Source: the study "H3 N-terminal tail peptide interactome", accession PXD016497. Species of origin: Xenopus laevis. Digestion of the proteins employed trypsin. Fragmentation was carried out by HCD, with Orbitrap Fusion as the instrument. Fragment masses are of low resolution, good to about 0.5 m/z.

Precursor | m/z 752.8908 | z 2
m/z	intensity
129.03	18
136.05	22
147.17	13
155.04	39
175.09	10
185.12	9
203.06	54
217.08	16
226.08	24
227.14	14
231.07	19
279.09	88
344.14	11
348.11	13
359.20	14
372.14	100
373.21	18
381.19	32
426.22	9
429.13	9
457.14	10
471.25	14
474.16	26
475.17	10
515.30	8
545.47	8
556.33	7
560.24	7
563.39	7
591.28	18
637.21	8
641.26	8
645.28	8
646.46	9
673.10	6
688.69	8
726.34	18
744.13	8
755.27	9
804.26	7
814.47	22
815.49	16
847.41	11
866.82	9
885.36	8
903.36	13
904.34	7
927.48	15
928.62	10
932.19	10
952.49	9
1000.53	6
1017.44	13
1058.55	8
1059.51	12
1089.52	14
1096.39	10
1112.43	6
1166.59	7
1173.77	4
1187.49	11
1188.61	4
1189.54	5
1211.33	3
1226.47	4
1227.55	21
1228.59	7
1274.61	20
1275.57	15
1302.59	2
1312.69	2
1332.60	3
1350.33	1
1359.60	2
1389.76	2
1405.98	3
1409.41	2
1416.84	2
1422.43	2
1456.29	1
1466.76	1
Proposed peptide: VMSEMLTELVPQK
Probability: 0.99
Could also be: none close
Modifications: none; Molecular formula: C65H113N15O21S2; Explained intensity: 36%; Bond coverage: 8 of 12; Precursor neutral mass: 1503.767 Da; Order not fixed by the main ion series: V1-M2, T7-L9, P11-Q12
Fragment annotation: 372.14 y3 | 203.06 a2 | 814.47 y7 | 1274.61 y11 | 231.07 b2 | 129.03 y1-H2O | 373.21 y3 13C | 927.48 y8 | 1275.57 y11 13C | 471.25 y4 | 147.17 y1 | 903.36 b8-H2O | 1187.49 y10 | 928.62 y8 13C | 429.13 b4-H2O | 744.13 parent-H2O++ | 1058.55 y9 | 560.24 b5-H2O | 1188.61 y10 13C